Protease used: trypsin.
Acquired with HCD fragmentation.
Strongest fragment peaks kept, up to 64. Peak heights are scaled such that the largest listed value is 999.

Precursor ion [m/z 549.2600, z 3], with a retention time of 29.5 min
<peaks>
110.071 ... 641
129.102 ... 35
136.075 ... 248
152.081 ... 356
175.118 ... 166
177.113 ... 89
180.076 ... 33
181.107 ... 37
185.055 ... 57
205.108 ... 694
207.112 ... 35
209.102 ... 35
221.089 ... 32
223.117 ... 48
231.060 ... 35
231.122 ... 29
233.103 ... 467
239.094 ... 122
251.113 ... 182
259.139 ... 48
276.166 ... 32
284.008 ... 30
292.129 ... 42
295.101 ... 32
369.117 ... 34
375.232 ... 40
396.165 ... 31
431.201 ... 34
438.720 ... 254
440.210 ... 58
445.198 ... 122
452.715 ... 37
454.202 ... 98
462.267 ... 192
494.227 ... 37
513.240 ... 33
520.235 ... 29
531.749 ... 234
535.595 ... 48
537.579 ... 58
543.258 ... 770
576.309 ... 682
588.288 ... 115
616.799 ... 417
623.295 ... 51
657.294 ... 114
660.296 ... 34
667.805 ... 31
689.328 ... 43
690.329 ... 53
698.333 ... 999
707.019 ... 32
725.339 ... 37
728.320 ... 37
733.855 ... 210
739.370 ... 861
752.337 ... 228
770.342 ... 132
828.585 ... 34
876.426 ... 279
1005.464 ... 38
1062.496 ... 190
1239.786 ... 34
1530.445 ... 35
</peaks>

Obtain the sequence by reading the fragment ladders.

The precursor sits at m/z 549.2600 with charge 3+, so the neutral mass is 1644.758 Da.

Here is the y series, read from the C-terminus and starting from water plus a proton (19.018):
y1 175.118: +156.100 = R
y2 276.166: +101.048 = T
y3 375.232: +99.066 = V
y4 462.267: +87.035 = S
y5 576.309: +114.042 = N
y6 739.370: +163.061 = Y
y7 876.426: +137.056 = H
y8 1005.464: +129.038 = E
y9 1062.496: +57.032 = G
Gap from the last y ion to MH+: 583.27 = an unresolved gap

In the b series, reading runs from the N-terminus and begins at a proton (1.007):
b1 180.076: +179.069 = H with the terminal +42.01
b2 251.113: +71.037 = A
b ion 770.342: +519.229 = an unresolved gap

Across the two ladders, b 251.113 to the complement of y 1062.496: 333.16 = a mass that would fit F + W

The steps fix (+42.01)-HA{333.16}GEHYNSVTR, where a mass stands for residues that they leave open.

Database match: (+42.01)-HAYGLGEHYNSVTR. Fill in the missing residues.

333.16: YGL, 333.169 by calculation
Calculated mass 1644.764 Da; observed 1644.758 Da.

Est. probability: 99%
Annotated peaks: imm H = 110.07; imm Y = 136.08; a1 = 152.08; y1 = 175.12; b1 = 180.08; a2 = 223.12; b2-H2O = 233.10; b2 = 251.11; y2-NH3 = 259.14; y2 = 276.17; internal AYG = 292.13; y3 = 375.23; b3-H2O = 396.17; y7^2 = 438.72; b8-H2O^2 = 445.20; b8^2 = 454.20; y4 = 462.27; y8-H2O^2 = 494.23; y9^2 = 531.75; precursor-H2O^3 = 543.26; y5 = 576.31; y10^2 = 588.29; y11^2 = 616.80; b6-H2O = 623.30; y12-H2O^2 = 689.33; y12^2 = 698.33; y13-NH3^2 = 725.34; y13^2 = 733.86; y6 = 739.37; b7-H2O = 752.34; b7 = 770.34; y7 = 876.43; y8 = 1005.46; y9 = 1062.50